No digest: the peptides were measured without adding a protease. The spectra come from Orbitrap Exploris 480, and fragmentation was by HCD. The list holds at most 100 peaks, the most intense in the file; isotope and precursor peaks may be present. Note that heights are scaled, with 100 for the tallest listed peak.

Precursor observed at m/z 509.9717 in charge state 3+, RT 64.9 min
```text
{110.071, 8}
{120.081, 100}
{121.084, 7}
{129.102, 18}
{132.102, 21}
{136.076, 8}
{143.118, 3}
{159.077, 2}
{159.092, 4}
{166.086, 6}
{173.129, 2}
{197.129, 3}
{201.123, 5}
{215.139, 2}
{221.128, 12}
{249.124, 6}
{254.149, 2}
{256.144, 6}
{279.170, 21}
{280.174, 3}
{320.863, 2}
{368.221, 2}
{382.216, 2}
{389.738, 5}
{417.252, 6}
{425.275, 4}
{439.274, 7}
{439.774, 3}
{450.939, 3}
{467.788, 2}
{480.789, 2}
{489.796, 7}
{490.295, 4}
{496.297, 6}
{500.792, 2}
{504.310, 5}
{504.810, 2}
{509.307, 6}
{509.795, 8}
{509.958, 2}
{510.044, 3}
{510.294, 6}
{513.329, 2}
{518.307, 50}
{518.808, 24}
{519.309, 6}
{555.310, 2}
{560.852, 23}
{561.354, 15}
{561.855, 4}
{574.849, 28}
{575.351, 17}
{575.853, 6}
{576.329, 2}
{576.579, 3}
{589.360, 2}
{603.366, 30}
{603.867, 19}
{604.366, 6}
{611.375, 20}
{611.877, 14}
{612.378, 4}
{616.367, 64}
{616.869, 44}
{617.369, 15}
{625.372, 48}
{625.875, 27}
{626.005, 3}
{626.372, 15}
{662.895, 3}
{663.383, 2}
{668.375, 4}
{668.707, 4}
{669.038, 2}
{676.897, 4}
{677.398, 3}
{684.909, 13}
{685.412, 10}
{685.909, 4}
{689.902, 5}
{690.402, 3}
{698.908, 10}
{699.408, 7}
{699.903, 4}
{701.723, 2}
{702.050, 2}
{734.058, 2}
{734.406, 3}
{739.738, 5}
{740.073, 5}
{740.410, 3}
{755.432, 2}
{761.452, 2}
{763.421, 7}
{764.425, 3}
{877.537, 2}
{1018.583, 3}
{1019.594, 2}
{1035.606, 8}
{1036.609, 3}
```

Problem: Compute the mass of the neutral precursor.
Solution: Using (m/z − 1.00728) × 3, the mass is 1526.893 Da.

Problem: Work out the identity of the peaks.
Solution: 120.081 [immonium F]; 121.084 [immonium F isotope]; 132.102 [y1]; 159.077 [int. TG]; 173.129 [int. TV-CO]; 197.129 [int. VP]; 201.123 [int. TV]; 215.139 [int. IT]; 221.128 [int. TF-CO]; 249.124 [int. TF]; 279.170 [y2]; 280.174 [y2 isotope]; 389.738 [b7²⁺]; 439.274 [b8²⁺]; 439.774 [b8²⁺ isotope]; 480.789 [b9-H2O²⁺]; 489.796 [b9²⁺]; 490.295 [b9²⁺ isotope]; 496.297 [b4-NH3]; 513.329 [b4]; 518.307 [b10²⁺]; 518.808 [b10²⁺ isotope]; 519.309 [b10²⁺ 2nd isotope]; 574.849 [b11²⁺]; 575.351 [b11²⁺ isotope]; 575.853 [b11²⁺ 2nd isotope]; 616.367 [b12-H2O²⁺]; 616.869 [b12-H2O²⁺ isotope]; 617.369 [b12-H2O²⁺ 2nd isotope]; 625.372 [b12²⁺]; 625.875 [b12²⁺ isotope]; 626.372 [b12²⁺ 2nd isotope]; 689.902 [b13-H2O²⁺]; 690.402 [b13-H2O²⁺ isotope]; 698.908 [b13²⁺]; 699.408 [b13²⁺ isotope]; 699.903 [b13²⁺ 2nd isotope]; 877.537 [b8]; 1018.583 [b10-NH3]; 1019.594 [b10-NH3 isotope]; 1035.606 [b10]; 1036.609 [b10 isotope]

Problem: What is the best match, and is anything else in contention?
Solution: RRTVPPAVTGITFL (prob. 0.99)

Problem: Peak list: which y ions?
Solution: y1 and y2.

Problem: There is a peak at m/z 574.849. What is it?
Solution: At m/z 574.849: b11²⁺, corresponding to the first 11 residues (RRTVPPAVTGI), charge 2+.

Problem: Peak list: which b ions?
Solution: b4, b7, b8, b9, b10, b11, b12 and b13.

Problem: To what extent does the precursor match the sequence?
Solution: The error is 0.0 ppm relative to the theoretical m/z of 509.9717.